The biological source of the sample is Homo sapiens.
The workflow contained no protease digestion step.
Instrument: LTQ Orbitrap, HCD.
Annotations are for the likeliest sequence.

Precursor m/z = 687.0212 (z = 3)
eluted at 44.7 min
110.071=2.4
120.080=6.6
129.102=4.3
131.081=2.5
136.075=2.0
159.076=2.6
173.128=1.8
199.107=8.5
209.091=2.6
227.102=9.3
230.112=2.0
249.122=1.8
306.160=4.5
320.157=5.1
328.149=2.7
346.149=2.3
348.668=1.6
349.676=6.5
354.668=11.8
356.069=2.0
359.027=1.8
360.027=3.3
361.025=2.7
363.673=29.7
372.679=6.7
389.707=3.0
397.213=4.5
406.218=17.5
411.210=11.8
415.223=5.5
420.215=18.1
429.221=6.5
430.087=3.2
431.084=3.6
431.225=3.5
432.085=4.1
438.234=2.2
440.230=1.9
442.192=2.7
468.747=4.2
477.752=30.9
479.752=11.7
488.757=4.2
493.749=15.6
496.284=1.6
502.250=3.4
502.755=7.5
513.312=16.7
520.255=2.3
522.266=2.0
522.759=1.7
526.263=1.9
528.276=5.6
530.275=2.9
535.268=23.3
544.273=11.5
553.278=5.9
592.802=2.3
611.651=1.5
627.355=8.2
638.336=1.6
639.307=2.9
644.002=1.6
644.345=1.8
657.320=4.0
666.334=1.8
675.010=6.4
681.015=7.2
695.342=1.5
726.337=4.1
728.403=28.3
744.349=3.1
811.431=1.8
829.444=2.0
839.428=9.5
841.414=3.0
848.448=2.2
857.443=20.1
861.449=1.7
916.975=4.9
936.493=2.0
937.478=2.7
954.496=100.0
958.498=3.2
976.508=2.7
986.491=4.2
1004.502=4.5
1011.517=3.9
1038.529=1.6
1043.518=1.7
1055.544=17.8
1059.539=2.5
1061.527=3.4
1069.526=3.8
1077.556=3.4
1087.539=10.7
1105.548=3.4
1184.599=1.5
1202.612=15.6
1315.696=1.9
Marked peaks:
  513.312 y5
  627.355 y6 +N
  728.403 y7 +T
  954.496 y9 +PE
  477.752 y9++
  1055.544 y10 +T
  528.276 y10++
  1315.696 y12 +IF
  848.448 y15++ +RHS
  916.975 y16++ +H
  611.651 y16+++
  644.002 y17+++ +P
  227.102 b2 +EP
  520.255 b4 +HR
  657.320 b5 +H
  744.349 b6 +S
  372.679 b6++
  857.443 b7 +I
  429.221 b7++
  1004.502 b8 +F
  502.755 b8++
  1105.548 b9 +T
  553.278 b9++
  1202.612 b10 +P
  496.284 y5-NH3
  936.493 y9-H2O
  937.478 y9-NH3
  468.747 y9-H2O++
  209.091 b2-H2O
  346.149 b3-H2O
  502.250 b4-H2O
  639.307 b5-H2O
  320.157 b5-H2O++
  726.337 b6-H2O
  363.673 b6-H2O++
  839.428 b7-H2O
  420.215 b7-H2O++
  986.491 b8-H2O
  493.749 b8-H2O++
  1087.539 b9-H2O
  544.273 b9-H2O++
  1184.599 b10-H2O
  592.802 b10-H2O++
  199.107 a2
  829.444 a7
  976.508 a8
  1077.556 a9
  681.015 parent-H2O+++
  249.122 FT internal
  328.149 TPE internal
  431.225 HRH internal
  442.192 PETN internal
  695.342 PETNPR internal
  110.071 immonium H
  120.080 immonium F
Likeliest peptide: EPHRHSIFTPETNPRAGL (confident)
Modifications: none
Precursor mass error: +1.1 ppm
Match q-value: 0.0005
Species: Homo sapiens
Observed mass: 2058.042 Da
Residues whose order the peaks leave open: P14-L18